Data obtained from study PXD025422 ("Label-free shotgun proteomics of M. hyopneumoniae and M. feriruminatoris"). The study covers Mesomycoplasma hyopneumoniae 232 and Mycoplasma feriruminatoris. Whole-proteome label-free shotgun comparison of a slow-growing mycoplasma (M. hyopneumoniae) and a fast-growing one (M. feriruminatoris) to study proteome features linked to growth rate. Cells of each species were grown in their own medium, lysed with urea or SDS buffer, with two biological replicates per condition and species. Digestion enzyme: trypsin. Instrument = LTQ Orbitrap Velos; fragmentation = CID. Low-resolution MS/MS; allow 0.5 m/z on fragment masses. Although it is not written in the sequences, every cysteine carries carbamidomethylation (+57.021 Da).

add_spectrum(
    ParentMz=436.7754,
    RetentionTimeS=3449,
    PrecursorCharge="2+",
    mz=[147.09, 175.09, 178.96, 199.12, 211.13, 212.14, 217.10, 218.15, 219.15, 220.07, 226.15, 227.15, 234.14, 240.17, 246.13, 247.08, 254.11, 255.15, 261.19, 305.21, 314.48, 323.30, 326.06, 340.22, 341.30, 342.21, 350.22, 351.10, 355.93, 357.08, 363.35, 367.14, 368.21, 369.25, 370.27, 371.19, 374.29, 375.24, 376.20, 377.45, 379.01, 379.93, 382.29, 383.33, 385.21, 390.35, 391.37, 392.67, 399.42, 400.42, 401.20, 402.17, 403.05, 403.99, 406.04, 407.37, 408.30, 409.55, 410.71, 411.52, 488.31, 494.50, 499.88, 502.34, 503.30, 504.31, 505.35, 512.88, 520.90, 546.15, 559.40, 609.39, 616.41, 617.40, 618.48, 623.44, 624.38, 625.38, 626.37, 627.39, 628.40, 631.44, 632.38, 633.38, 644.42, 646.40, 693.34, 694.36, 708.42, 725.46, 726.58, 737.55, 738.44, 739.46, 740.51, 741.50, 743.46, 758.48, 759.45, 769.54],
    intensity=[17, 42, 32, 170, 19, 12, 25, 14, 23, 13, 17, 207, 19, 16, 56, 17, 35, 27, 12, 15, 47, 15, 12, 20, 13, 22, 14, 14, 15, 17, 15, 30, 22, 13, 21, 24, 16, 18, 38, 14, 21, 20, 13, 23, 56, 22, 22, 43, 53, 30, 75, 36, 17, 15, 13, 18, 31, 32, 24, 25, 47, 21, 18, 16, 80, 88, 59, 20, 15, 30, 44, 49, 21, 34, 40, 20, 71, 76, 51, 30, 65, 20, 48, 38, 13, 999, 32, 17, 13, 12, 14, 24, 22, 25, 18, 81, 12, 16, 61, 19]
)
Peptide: ILSALEVK
Certainty: very strong, 99%
Mods: none
Theoretical neutral mass: 871.5379 Da
Mass error: -1.9 ppm
Share of listed intensity explained: 46%
Bond coverage: 5 of 7
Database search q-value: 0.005
Precursor neutral mass: 871.536 Da
Specificity: one end was not made by the enzyme
Assignments:
246.13: y2
488.31: y4
559.40: y5
646.40: y6
759.45: y7
227.15: b2
385.21: b4
627.39: b6
628.40: y6-H2O
741.50: y7-H2O
367.14: b4-H2O
609.39: b6-H2O
199.12: a2